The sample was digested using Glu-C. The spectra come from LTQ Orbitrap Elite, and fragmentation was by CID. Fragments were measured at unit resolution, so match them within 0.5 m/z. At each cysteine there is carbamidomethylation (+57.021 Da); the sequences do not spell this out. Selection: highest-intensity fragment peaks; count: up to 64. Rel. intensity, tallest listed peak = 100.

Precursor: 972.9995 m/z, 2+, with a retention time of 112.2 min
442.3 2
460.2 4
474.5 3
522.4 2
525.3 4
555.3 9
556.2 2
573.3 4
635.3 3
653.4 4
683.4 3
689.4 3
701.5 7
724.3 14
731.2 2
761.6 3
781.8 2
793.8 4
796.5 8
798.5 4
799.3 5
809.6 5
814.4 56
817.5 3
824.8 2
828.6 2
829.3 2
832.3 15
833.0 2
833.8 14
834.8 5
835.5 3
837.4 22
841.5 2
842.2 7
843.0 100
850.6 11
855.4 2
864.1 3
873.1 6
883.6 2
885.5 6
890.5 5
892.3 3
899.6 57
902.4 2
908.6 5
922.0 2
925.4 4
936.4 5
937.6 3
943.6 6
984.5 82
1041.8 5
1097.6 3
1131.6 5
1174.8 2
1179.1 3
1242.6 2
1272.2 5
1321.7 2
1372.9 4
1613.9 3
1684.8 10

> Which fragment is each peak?
y6	689.4
y9	984.5
y10	1131.6
y16++	873.1
y17++	908.6
b6	573.3
b8	814.4
b15	1613.9
b16	1684.8
b16++	843.0
b6-H2O	555.3
b7-H2O	683.4
b9-H2O	943.6
b17++ or y17-H2O++	899.6

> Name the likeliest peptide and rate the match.
[+42.0106]-SAGDSIQLFPPTTKQAIE [99%]

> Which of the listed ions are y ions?
y6, y9, y10, y16 and y17.